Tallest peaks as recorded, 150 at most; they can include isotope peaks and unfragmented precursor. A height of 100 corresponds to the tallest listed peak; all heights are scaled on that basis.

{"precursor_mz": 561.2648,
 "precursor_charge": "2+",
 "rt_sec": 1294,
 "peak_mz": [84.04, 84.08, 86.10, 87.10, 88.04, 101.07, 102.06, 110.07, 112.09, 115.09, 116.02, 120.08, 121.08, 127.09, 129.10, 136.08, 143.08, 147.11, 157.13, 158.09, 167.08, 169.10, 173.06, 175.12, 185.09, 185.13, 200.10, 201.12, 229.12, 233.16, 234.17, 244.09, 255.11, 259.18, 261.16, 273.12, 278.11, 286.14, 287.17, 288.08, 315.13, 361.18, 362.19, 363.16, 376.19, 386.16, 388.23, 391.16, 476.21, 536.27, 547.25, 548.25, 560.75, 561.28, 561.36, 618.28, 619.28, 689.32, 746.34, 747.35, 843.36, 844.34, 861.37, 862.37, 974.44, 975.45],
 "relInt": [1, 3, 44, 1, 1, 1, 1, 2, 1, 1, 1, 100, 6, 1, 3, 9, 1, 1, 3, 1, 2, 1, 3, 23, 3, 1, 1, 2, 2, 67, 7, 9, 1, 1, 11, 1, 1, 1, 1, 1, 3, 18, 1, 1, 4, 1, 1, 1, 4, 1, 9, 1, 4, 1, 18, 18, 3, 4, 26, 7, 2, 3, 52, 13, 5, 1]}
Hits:
1. FLDGAAADADR, 99%
Modified residues: none
Molecular formula: C47H72N14O18
Precursor error: +0.1 ppm
Share of listed intensity explained: 88%
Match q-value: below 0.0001
Protein: Chitooligosaccharide deacetylase (CCNA_02236, A0A0H3CA64)
Residues: 195-205
Protein's organism: Caulobacter vibrioides
Order taken from the database: A9-D10
What each peak is:
L/I immonium: 86.10
L/I immonium 13C: 87.10
D immonium: 88.04
R-NH3 immonium: 112.09
int AA-CO: 115.09
F immonium: 120.08
F immonium 13C: 121.08
int AA: 143.08
y1-NH3+: 158.09
int DG: 173.06
y1+: 175.12
int GAA: 200.10
int LD-CO: 201.12
int LD: 229.12
a2+: 233.16
a2+ 13C: 234.17
int DGA: 244.09
b2+: 261.16
y2-NH3+: 273.12
int LDG: 286.14
int DGAA: 315.13
y3+: 361.18
y3+ 13C: 362.19
b3+: 376.19
y4+: 476.21
y5+: 547.25
y5+ 13C: 548.25
y6+: 618.28
y6+ 13C: 619.28
y7+: 689.32
y8+: 746.34
y8+ 13C: 747.35
y9-H2O+: 843.36
y9-NH3+: 844.34
y9+: 861.37
y9+ 13C: 862.37
y10+: 974.44
y10+ 13C: 975.45

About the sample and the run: Species: Caulobacter vibrioides. Sample conditions: strain: NA1000 derivative; material: cells; extract: anti-FLAG co-immunoprecipitation after formaldehyde crosslinking. Proteins were subjected to digestion with trypsin. Acquired on Q Exactive Plus with HCD.